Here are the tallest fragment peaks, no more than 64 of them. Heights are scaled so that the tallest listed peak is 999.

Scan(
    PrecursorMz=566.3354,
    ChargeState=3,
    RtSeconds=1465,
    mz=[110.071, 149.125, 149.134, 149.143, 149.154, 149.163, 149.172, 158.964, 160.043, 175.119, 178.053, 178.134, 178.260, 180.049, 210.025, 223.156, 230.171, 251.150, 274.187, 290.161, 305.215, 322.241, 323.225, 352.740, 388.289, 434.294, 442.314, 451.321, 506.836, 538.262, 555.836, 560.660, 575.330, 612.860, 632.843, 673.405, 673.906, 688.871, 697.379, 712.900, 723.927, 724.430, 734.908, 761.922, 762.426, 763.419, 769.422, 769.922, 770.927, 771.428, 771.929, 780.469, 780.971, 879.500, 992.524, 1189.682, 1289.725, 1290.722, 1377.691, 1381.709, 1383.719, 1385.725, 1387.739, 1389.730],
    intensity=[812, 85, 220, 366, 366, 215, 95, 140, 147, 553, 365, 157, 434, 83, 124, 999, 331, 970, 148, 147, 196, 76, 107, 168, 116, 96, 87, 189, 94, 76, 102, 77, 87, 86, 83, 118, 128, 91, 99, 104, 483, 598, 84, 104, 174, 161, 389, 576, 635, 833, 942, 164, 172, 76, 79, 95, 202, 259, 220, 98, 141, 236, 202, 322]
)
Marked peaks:
* 451.32 = y1 +K[TMTpro]
* 442.31 = y2++ +K[TMTpro]
* 506.84 = y3++ +E
* 673.41 = y6++ +GEF
* 723.93 = y7++ +T
* 780.47 = y8++ +L
* 251.15 = b2 +HL
* 538.26 = b5 +TGE
* 434.29 = y1-NH3
* 223.16 = a2
* 560.66 = prec-NH3+++
* 110.07 = imm(H)
* 305.22 = cleaved tag
* 673.91 = y6++ isotope
* 724.43 = y7++ isotope
* 780.97 = y8++ isotope
Candidate peptides:
1) HLTGEFEK[TMTpro]K[TMTpro] (99%)
Precursor error: +2.3 ppm; Intensity explained: 32%; Bond coverage: 7 of 8; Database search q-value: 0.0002; Measured neutral mass: 1695.984 Da; Residues the ladder does not order: G4-E5

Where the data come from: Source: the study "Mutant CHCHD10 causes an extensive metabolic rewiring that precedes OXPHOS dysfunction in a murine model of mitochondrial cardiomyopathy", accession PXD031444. Origin (species): Mus musculus. Sample details: material: heart. Protease for the digest: trypsin. The instrument in this experiment was Orbitrap Fusion Lumos; ions were fragmented by HCD.